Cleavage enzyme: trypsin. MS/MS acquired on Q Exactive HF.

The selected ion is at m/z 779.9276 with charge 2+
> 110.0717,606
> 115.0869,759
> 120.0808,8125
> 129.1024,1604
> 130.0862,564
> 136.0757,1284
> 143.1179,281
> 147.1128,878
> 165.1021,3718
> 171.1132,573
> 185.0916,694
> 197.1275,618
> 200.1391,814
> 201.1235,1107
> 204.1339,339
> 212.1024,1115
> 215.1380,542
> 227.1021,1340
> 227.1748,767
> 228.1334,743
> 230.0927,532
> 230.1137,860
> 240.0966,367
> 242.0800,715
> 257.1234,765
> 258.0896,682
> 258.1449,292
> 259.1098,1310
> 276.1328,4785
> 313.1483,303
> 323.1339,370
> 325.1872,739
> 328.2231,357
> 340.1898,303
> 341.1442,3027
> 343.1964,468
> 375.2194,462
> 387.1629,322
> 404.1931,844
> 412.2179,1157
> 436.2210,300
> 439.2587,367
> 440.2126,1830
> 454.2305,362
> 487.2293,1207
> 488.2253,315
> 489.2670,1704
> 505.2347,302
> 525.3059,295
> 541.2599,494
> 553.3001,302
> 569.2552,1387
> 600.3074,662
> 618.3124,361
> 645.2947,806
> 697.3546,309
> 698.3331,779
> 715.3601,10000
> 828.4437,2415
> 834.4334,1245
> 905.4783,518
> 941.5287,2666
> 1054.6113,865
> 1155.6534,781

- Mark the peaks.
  {"715.36": "y6", "120.08": "imm(F)", "276.13": "b2", "341.14": "int PEN", "941.53": "b8", "828.44": "y7", "440.21": "int PENV", "489.27": "y4", "129.10": "y1-18", "569.26": "int PENVE", "227.10": "int PE", "259.11": "b2-17", "487.23": "b4-18", "212.10": "int QT-18", "147.11": "y1", "1054.61": "y9", "230.11": "int QT", "404.19": "b3", "1155.65": "y10", "698.33": "y6-17", "227.17": "int IL", "257.12": "int QQ", "325.19": "int QTI-18", "600.31": "b5-18", "197.13": "int TI-18", "130.09": "y1-17", "215.14": "int TI", "343.20": "int QTI", "375.22": "y3", "323.13": "int PEN-18", "454.23": "int LPEN", "618.31": "b5", "328.22": "int TIL", "387.16": "b3-17", "488.23": "b4-17", "697.35": "y6-18", "340.19": "int LPE", "505.23": "b4", "258.14": "y2-18"}

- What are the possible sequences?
  #1 FQQTILLPENVEK, probability 99%

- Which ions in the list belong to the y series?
  y1, y3, y4, y6, y7, y9 and y10.

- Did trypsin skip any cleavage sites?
  No missed cleavages.

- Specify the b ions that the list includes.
  b2, b3, b4, b5 and b8.

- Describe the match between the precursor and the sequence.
  Theoretical m/z 779.9274; mass error +0.2 ppm.